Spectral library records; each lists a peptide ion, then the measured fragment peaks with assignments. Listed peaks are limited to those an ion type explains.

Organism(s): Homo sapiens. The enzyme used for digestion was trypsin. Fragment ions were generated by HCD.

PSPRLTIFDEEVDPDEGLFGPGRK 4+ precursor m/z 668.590
102.06; 0.20 (E immonium)
120.08; 0.77 (F immonium)
129.10; 0.14 (y1-H2O)
130.09; 0.12 (y1-NH3)
147.11; 0.23 (y1)
157.10; 0.25 (a2)
185.09; 0.21 (b2)
187.14; 0.06 (int LT-CO)
213.09; 0.21 (int DP)
215.14; 0.11 (int LT)
257.66; 0.05 (y5++)
263.10; 0.07 (int FD)
331.19; 0.12 (y6++)
342.13; 0.10 (int PDE)
374.12; 0.05 (int DEE)
399.15; 0.13 (int PDEG)
457.29; 0.14 (y4)
480.77; 0.08 (y9++)
514.30; 0.45 (y5)
578.80; 0.10 (b10++)
586.81; 1.00 (y11++)
643.32; 0.16 (b11++)
644.32; 0.27 (y12++)
652.37; 0.13 (b6)
661.38; 0.39 (y6)
664.34; 0.06 (precursor-NH3++++)
693.85; 0.14 (y13++)
749.37; 0.05 (y14-H2O++)
750.37; 0.18 (b13++)
758.38; 0.16 (y14++)
765.46; 0.21 (b7)
822.89; 0.07 (y15++)
829.75; 0.21 (y22+++)
831.47; 0.16 (y8)
880.41; 0.17 (y16++)
953.95; 0.12 (y17++)
1027.54; 0.13 (b9)
1156.58; 0.05 (b10)
1172.59; 0.15 (y11)
Reliability: 0.99